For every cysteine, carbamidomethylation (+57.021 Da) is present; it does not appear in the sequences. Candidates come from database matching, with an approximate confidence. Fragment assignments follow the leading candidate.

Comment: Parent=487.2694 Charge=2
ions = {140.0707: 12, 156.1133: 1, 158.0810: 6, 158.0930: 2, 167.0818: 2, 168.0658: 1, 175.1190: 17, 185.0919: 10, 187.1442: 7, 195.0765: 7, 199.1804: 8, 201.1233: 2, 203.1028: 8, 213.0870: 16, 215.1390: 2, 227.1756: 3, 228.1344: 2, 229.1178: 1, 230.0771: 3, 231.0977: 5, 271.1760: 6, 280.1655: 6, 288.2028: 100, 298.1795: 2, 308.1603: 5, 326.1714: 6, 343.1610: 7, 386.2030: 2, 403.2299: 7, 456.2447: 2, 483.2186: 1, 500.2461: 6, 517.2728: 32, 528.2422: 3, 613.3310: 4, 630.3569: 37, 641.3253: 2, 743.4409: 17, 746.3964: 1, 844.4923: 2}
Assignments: {"y1-NH3": 158.0930, "y1": 175.1190, "internal TL-CO": 187.1442, "internal LL-CO": 199.1804, "internal DI-CO": 201.1233, "a2": 203.1028, "b2-H2O": 213.0870, "internal TL": 215.1390, "internal LL": 227.1756, "internal LN": 228.1344, "internal DI": 229.1178, "internal ND": 230.0771, "b2": 231.0977, "y2-NH3": 271.1760, "y2": 288.2028, "b3-H2O": 326.1714, "internal LND": 343.1610, "y3-NH3": 386.2030, "y3": 403.2299, "internal LLND": 456.2447, "y4-NH3": 500.2461, "y4": 517.2728, "y5-NH3": 613.3310, "y5": 630.3569, "y6": 743.4409, "y7": 844.4923}
Candidate sequences:
1. ETLLNDIR	0.99
Mods: none
Molecular formula: C41H72N12O15
Calculated mass: 972.5240 Da
Precursor error: +0.2 ppm
Explained intensity: 84%
Cleavages seen: 7 of 7
Measured neutral mass: 972.524 Da
Residues whose order the peaks leave open: none

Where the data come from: Fragmentation by HCD. Origin: chemical peptide synthesis.